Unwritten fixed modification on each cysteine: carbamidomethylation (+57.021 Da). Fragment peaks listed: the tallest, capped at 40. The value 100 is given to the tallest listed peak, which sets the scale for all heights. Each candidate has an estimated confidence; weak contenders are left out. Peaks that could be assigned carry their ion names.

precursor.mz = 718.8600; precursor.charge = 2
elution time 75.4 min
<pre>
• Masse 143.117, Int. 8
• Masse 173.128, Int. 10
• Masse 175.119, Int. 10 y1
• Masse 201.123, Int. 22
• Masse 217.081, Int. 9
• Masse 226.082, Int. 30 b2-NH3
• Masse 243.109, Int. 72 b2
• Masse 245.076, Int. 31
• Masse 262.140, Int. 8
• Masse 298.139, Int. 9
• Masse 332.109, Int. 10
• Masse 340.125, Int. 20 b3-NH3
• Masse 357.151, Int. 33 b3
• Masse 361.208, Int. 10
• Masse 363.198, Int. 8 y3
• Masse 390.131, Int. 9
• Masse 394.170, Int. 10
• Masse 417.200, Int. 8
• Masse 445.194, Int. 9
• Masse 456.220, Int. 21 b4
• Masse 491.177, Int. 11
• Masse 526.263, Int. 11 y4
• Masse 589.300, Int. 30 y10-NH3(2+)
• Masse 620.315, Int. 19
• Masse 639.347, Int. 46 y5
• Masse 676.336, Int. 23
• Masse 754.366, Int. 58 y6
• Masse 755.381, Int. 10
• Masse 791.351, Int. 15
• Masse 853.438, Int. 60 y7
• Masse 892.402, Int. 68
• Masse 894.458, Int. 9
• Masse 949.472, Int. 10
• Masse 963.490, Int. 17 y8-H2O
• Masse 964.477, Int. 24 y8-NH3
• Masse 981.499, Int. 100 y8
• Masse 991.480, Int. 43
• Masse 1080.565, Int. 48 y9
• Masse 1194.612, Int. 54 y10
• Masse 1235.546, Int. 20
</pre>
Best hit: NQNVQVDLYTSR
Match confidence: confident
Modified residues: none
Calculated monoisotopic mass: 1435.7056 Da
Bonds covered: 9 of 11
Protein: Putative lipoprotein (Bd0296, Q6MR05)
Location: 863-874
Residues the ladder does not order: N1-Q2, T10-S11
Likely interfering peptide: LSDEVTDSPMVDK (2+), giving b2 201.123, y2 262.140, y3 361.208, b4 445.194, y6 676.336, y8 892.402, y9 991.480, y11 1235.546

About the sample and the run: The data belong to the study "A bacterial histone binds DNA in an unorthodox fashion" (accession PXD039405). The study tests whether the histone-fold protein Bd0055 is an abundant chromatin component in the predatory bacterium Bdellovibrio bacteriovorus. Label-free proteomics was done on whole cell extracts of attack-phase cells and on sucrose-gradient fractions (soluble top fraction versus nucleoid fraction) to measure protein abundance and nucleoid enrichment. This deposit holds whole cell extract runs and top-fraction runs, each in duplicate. Sample conditions: organism: Bdellovibrio bacteriovorus; material: cells; extract: whole cell extract; method: Q Exactive, HCD, 120 min gradient. Digestion was done with trypsin. Fragmentation type: HCD.